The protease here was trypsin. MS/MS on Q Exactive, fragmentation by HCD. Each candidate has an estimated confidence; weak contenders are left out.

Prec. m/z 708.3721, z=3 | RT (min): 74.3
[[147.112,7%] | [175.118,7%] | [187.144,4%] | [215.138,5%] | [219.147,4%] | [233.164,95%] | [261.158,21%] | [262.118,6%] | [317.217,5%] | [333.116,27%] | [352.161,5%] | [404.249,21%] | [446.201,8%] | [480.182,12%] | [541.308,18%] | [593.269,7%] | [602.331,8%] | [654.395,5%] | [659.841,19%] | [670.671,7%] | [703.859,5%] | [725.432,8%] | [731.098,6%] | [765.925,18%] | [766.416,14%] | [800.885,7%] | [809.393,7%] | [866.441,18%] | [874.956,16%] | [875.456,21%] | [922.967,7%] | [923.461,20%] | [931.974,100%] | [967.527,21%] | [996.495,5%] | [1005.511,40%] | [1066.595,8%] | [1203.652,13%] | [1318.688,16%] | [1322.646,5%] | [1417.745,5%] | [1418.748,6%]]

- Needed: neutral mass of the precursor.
  The neutral mass is 2122.094 Da, from (m/z − 1.00728) × 3.

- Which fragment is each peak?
  y(1) at 147.112 | y(3) at 317.217 | y(4) at 404.249 | y(5) at 541.308 | y(6) at 654.395 | y(7) at 725.432 | y(9) at 967.527 | y(10) at 1066.595 | y(11) at 1203.652 | y(11)++ at 602.331 | y(12) at 1318.688 | y(12)++ at 659.841 | y(13) at 1417.745 | y(14)++ at 765.925 | y(15)++ at 874.956 | y(16)++ at 931.974 | y(17)++ at 1005.511 | y(17)+++ at 670.671 | b(2) at 261.158 | b(4) at 593.269 | y(15)-NH3++ at 866.441 | y(16)-H2O++ at 922.967 | y(16)-NH3++ at 923.461 | y(17)-H2O++ at 996.495 | a(2) at 233.164 | int. FN at 262.118 | int. NW[Dioxidation] at 333.116 | int. VDH at 352.161 | int. NW[Dioxidation]I at 446.201 | int. FNW[Dioxidation] at 480.182 | y(15)++ isotope at 875.456 | y(13) isotope at 1418.748

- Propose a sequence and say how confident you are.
  LFNW[Dioxidation]IVDHVNQALHSAVK
Assignment confidence: 90%